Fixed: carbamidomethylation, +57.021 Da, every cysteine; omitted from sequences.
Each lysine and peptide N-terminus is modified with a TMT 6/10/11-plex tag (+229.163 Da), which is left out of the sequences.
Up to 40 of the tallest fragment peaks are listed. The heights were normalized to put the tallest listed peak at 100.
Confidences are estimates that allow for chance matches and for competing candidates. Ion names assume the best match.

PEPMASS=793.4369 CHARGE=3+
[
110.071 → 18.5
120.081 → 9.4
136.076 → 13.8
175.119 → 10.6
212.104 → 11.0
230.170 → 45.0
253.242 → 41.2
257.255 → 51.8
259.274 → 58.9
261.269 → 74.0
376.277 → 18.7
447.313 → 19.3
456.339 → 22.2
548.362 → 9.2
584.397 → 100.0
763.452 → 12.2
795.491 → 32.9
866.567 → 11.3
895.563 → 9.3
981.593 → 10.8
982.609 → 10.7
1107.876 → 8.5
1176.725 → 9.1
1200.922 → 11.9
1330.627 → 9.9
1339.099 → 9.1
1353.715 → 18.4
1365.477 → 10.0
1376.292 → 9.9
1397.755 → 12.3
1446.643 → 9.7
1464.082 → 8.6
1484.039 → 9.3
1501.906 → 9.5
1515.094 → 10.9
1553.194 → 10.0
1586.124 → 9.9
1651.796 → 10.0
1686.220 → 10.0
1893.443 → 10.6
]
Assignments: 584.40 (b3), 230.17 (cleaved tag), 795.49 (b5), 456.34 (b2), 447.31 (y2), 376.28 (y1), 1353.72 (b10), 136.08 (immonium Y), 763.45 (y5), 981.59 (b7), 548.36 (y3)
Match: ILQPNVSQEDVYNTTAK
Posterior probability: 99%
PTMs: only the fixed ones | Theoretical neutral mass: 2377.2895 Da | Share of listed intensity explained: 38% | Bonds covered: 9 of 16 | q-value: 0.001 | Protein match: Kinesin-like protein (MGAL_10B045046, A0A8B6GL53) | Position in protein: 61-77

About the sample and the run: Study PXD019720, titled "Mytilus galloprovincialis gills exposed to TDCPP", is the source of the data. The sample was sourced from Mytilus galloprovincialis. Sample details: run type: fraction series; material: gills; mixed conditions: control, solvent control (acetone) and TDCPP 10 µg/L at 7 and 28 days; extract: high pH reversed-phase peptide fraction; fraction: fraction 5. Digestion of the proteins employed trypsin. The data come from LTQ Orbitrap Elite.